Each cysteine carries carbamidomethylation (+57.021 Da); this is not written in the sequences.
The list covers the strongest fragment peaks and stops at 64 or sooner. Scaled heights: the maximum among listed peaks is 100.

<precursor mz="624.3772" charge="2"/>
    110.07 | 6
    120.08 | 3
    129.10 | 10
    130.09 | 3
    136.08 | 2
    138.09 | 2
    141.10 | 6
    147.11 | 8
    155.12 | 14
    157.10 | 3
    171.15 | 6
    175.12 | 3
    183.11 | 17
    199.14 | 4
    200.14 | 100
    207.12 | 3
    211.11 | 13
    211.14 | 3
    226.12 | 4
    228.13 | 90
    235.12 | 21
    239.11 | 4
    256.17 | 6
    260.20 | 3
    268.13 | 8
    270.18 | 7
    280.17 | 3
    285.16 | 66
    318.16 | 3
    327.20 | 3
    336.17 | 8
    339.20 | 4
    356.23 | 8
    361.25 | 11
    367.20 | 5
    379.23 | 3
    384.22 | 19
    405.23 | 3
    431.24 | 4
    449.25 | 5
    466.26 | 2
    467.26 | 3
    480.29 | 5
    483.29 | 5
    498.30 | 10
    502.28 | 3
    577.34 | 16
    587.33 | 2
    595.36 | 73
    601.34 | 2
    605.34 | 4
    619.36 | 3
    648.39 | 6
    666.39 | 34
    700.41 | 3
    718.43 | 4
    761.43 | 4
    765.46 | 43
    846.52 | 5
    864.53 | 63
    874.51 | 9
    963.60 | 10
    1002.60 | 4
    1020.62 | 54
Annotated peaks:
imm(H): 110.07
y1-H2O: 129.10
y1-NH3: 130.09
y1: 147.11
internal GV: 157.10
internal VV-CO: 171.15
internal VV: 199.14
a2: 200.14
internal PH-CO: 207.12
b2-NH3: 211.11
b2: 228.13
internal PH: 235.12
internal HT: 239.11
internal GVV: 256.17
y2: 260.20
b3-NH3: 268.13
internal LGV: 270.18
b3: 285.16
internal PHT-H2O: 318.16
internal PHT: 336.17
a4: 356.23
y3: 361.25
b4-NH3: 367.20
b4: 384.22
internal VAPH: 405.23
internal PHTL: 449.25
b5-NH3: 466.26
y4-H2O: 480.29
b5: 483.29
y4: 498.30
y5-H2O: 577.34
y5: 595.36
y6-H2O: 648.39
y6: 666.39
y7: 765.46
y8-H2O: 846.52
y8: 864.53
y9: 963.60
y10-H2O: 1002.60
y10: 1020.62
Putative peptide: NLGVVVAPHTLK
Certainty: 0.99
Modified residues: none; Calculated mass: 1246.7398 Da; Mass error: +0.1 ppm; Organism: Homo sapiens; Precursor neutral mass: 1246.740 Da; Stretches of unproven order: N1-L2

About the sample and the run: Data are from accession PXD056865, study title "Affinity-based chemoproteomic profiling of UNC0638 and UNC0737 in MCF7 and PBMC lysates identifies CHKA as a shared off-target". The sample analysed here came from Homo sapiens. Recorded for this sample: strain: MCF7; material: whole cell lysate; extract: affinity pull-down on immobilised UNC0965 (biotinylated UNC0638). Proteins were proteolysed with trypsin. Instrument = Q Exactive. Charge deconvolution was applied to those fragments whose charge was readable.